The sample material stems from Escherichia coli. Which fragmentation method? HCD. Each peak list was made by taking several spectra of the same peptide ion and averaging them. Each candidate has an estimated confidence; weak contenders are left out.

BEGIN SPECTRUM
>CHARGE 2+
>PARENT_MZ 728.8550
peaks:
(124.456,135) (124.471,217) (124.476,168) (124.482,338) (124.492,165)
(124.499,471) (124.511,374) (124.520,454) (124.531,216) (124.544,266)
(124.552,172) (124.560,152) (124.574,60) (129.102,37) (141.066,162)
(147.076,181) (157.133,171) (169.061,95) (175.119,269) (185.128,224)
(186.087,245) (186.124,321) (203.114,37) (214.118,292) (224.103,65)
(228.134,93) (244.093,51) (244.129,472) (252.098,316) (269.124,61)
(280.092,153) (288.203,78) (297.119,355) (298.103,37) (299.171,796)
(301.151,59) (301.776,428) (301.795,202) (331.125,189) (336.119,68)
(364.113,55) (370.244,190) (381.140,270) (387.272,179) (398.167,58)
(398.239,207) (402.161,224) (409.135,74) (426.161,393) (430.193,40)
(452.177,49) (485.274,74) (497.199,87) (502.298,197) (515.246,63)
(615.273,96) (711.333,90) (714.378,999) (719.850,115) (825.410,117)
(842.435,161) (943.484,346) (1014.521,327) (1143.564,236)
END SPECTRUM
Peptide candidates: {"(+57.02)-QQEATQPDDVIR": "99%"}
Modifications: carbamidomethylation on the N-terminus
Elemental formula: C59H97N19O24
Intensity explained: 34%
Bonds covered: 10 of 11
Protein's organism: Escherichia coli
Order not shown by the fragments: P7-D8
Interpreted peaks: y1+ 175.119; b1+ 186.087; y2+ 288.203; b2-NH3+ 297.119; internal ATQ 301.151; y3-NH3+ 370.244; y3+ 387.272; b3-NH3+ 426.161; internal QEAT 430.193; y4-NH3+ 485.274; b4-NH3+ 497.199; y4+ 502.298; b5+ 615.273; y6+ 714.378; precursor-H2O++ 719.850; y7-NH3+ 825.410; y7+ 842.435; y8+ 943.484; y9+ 1014.521; y10+ 1143.564